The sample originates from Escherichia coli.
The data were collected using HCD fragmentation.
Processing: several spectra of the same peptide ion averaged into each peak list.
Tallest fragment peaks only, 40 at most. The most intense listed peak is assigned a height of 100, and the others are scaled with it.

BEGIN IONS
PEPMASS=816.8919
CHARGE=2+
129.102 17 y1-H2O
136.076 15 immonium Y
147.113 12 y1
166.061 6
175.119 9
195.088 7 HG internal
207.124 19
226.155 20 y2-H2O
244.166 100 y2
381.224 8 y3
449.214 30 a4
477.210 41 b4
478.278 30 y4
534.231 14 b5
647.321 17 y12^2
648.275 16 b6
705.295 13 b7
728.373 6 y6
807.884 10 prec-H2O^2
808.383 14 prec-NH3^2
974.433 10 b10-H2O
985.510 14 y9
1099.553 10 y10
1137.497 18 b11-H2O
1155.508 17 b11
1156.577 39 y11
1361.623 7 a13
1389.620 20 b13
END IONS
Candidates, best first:
* Q(-17.03)EVHGNGLSSYPHPK, firm, 99%
Modified residues: cyclisation to pyroglutamate on Q1
Formula: C72H105N21O23
Theoretical neutral mass: 1631.7692 Da
Taxon: Escherichia coli